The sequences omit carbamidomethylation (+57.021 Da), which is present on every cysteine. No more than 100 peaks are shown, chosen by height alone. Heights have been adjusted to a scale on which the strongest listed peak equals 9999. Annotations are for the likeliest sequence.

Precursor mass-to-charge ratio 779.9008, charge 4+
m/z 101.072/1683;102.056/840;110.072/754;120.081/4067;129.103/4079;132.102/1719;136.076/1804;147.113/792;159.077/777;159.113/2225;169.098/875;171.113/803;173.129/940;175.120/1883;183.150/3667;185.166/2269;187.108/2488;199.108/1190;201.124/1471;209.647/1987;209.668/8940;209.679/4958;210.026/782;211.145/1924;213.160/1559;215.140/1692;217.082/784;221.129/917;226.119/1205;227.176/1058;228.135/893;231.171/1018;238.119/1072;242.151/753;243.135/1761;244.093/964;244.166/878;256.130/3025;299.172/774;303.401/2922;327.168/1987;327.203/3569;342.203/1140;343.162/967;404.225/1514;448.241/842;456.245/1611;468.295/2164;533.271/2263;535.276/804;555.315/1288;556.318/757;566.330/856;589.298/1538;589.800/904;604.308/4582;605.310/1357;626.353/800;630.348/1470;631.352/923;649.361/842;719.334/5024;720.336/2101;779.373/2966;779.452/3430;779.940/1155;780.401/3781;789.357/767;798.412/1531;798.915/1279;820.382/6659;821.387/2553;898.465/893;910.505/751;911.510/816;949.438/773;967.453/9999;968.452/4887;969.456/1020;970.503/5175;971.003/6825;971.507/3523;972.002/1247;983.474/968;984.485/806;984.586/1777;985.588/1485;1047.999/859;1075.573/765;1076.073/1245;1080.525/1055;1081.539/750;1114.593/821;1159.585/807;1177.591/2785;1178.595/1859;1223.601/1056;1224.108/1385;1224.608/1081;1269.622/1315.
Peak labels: 101.072 immonium Q; 102.056 immonium E; 120.081 immonium F; 136.076 immonium Y; 159.113 a_2; 169.098 b_2-H2O; 175.120 y_1; 187.108 b_2; 256.130 b_3-H2O; 327.168 b_4-H2O; 327.203 internal PTK; 343.162 internal SSAP; 404.225 y_3; 533.271 y_4; 566.330 internal PTKPAA; 589.298 y_10²⁺; 589.800 y_10²⁺ 13C; 604.308 y_5; 605.310 y_5 13C; 719.334 y_6; 720.336 y_6 13C; 820.382 y_7; 821.387 y_7 13C; 910.505 b_10; 911.510 b_10 13C; 949.438 y_8-H2O; 967.453 y_8; 968.452 y_8 13C; 969.456 y_8 13C2; 970.503 b_18²⁺; 971.003 b_18²⁺ 13C; 971.507 b_18²⁺ 13C2; 972.002 b_18²⁺ 13C3; 983.474 y_16²⁺; 1075.573 b_20²⁺; 1076.073 b_20²⁺ 13C; 1080.525 y_9; 1159.585 y_10-H2O; 1177.591 y_10; 1178.595 y_10 13C; 1223.601 y_21²⁺; 1224.108 y_21²⁺ 13C; 1224.608 y_21²⁺ 13C2
ID: VSSAPTKPAALQYERDPQPLFTDAETQR - 99%
Theoretical neutral mass: 3115.5574 Da
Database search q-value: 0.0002
Source protein: GH07821p (mRpS22, Q9VAY9)
Position in protein: 23-50
Observed mass: 3115.574 Da

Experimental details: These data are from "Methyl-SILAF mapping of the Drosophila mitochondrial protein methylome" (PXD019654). Organism(s): Drosophila melanogaster. The digesting enzyme was trypsin. Peptide fragmentation: HCD.